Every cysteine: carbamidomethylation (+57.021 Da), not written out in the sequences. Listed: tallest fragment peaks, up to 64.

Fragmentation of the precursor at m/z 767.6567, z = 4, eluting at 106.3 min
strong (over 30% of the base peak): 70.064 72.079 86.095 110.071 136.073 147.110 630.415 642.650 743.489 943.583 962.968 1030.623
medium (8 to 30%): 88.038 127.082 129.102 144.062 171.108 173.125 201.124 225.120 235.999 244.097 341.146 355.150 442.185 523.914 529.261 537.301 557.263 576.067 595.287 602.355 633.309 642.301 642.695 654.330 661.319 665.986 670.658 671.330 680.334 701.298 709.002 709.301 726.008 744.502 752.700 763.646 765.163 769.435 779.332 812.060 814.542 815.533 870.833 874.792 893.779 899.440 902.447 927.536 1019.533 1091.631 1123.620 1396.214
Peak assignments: 70.064 -> imm P; 86.095 -> imm L/I; 88.038 -> imm D; 110.071 -> imm H; 129.102 -> y1-H2O; 136.073 -> imm Y; 355.150 -> b6^2; 557.263 -> b9^2; 630.415 -> y6; 642.301 -> b17^3; 709.301 -> b6; 743.489 -> y7; 814.542 -> y8; 927.536 -> y18^2; 943.583 -> y9; 962.968 -> b17^2; 1030.623 -> y10; 1123.620 -> y21^2; 1396.214 -> b26-NH3^2
Candidate peptides: {"HFDTAHIYQTEKPLGDAISEALSLGLIK": "90%"}
Formula: C139H219N35O43
Calculated mass: 3066.6026 Da
Mass error: -1.6 ppm
Explained intensity: 37%
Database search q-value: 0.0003
From protein: Putative NAD(P)H-dependent oxidoreductase 1 (L484_012247, W9RMY9)
Protein positions: 49-76
Observed mass: 3066.598 Da

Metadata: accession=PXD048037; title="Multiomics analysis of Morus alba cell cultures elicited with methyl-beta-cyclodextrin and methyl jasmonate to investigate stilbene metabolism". Species of origin: Morus alba. Sample details: material: suspension culture cells; extract: total protein, phenol extraction, tryptic digest. The sample was digested using trypsin. MS instrument: 6550 iFunnel Q-TOF LC/MS | fragmentation: CID.